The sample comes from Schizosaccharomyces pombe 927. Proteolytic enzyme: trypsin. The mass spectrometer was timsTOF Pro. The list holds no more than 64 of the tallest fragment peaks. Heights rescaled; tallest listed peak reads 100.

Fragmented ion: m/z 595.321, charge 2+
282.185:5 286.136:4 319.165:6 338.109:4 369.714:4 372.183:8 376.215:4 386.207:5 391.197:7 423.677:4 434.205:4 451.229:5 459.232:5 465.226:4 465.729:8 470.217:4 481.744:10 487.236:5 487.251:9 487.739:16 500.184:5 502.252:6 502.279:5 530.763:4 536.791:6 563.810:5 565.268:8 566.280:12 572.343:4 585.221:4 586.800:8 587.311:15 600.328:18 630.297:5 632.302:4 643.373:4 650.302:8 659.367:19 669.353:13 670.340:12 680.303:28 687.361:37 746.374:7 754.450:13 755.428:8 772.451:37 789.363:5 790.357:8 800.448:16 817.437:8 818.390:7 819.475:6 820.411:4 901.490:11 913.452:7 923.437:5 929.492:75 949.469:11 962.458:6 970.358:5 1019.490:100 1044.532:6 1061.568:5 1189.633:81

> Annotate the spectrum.
* 481.74 = y(8)²⁺
* 487.25 = b(4)
* 600.33 = b(5) +L
* 687.36 = b(6) +S
* 800.45 = b(7) +I
* 929.49 = b(8) +E
* 372.18 = y(3)-H2O
* 470.22 = b(4)-NH3
* 669.35 = b(6)-H2O
* 670.34 = b(6)-NH3
* 659.37 = a(6)
* 772.45 = a(7)
* 901.49 = a(8)
* 586.80 = p-NH3²⁺
* 1189.63 = p

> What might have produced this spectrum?
RAMQLSIENK
Estimated confidence: 99%
Other candidates: none in contention

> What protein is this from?
Cytochrome b-c1 complex subunit 7 (qcr7, O74533), residues 72 to 81.